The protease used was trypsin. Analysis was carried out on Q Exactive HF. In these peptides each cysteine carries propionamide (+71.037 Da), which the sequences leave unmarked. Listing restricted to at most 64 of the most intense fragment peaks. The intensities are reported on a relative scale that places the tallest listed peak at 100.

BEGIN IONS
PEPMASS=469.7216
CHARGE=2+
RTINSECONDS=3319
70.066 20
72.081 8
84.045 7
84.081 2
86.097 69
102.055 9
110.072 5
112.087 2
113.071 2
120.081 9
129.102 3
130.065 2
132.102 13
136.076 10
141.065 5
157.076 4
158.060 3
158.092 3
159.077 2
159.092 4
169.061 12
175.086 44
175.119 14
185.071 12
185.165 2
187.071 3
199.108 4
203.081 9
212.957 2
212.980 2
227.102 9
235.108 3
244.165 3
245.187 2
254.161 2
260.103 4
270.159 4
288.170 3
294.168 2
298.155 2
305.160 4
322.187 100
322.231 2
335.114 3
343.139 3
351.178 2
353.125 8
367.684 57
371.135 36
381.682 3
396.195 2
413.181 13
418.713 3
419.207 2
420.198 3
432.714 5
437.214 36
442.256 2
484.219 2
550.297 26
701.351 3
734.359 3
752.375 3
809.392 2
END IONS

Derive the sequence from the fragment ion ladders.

The precursor's neutral mass is 937.429 Da, given m/z 469.7216 and charge 2+.

y ladder from the C-terminus, baseline water + proton = 19.018:
y1 175.119: +156.101 = R
y2 322.187: +147.068 = F
y3 437.214: +115.027 = D
y4 550.297: +113.083 = L/I
y? 752.375: +202.078 = a gap, perhaps A + M, or D + S, or T + T
y? 809.392: +57.017 = G
Delta mass, final y ion to intact peptide (MH+): 129.04 = E

Combined: EG<gap 202.078>LDFR. These steps give only the mass of each gap. Any L could be I.

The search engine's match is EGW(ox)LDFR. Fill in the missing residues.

The gap of 202.078 is W(ox), calculated 202.074.
Its calculated mass is 937.429 Da, and the precursor gives 937.429.

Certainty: probable, 90%
Explained peaks: E-H2O immonium at 84.045, L/I immonium at 86.097, a1 at 102.055, R-NH3 immonium at 112.087, F immonium at 120.081, y1-NH3 at 158.092, a2 at 159.077, W immonium at 159.092, b2-H2O at 169.061, y1 at 175.119, b2 at 187.071, int. GW(ox) at 260.103, y2-NH3 at 305.160, y2 at 322.187, y5-H2O++ at 367.684, b3-H2O at 371.135, y6-H2O++ at 396.195, y3-H2O at 419.207, y3 at 437.214, b4-H2O at 484.219, y4 at 550.297, y5-H2O at 734.359, y5 at 752.375, y6 at 809.392